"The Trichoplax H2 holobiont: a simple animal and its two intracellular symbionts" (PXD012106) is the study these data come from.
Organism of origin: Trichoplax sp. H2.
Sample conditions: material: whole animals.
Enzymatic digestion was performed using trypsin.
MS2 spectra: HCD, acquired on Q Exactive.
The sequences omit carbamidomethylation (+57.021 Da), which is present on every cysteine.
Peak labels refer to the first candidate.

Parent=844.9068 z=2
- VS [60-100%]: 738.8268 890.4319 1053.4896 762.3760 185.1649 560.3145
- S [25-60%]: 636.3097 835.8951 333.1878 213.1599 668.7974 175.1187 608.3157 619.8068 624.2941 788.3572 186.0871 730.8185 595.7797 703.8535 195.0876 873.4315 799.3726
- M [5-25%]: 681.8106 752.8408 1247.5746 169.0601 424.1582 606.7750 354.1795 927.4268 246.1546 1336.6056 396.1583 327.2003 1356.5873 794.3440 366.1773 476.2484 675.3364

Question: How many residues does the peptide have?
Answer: It contains 15 residues.

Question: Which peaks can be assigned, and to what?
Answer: 175.1187 y1, 246.1546 y2, 333.1878 y3, 560.3145 y5, 675.3364 y6, 762.3760 y7, 890.4319 y8, 1053.4896 y9, 595.7797 y10++, 1247.5746 y11, 624.2941 y11++, 681.8106 y12++, 738.8268 y13++, 788.3572 y14++, 213.1599 b2, 327.2003 b3, 636.3097 b6, 799.3726 b7, 927.4268 b8, 185.1649 a2, 608.3157 a6, 835.8951 p-H2O++, 195.0876 int GH, 424.1582 int NDGH

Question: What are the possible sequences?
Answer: LVNDGHYQSDNISAR
Probability: 99%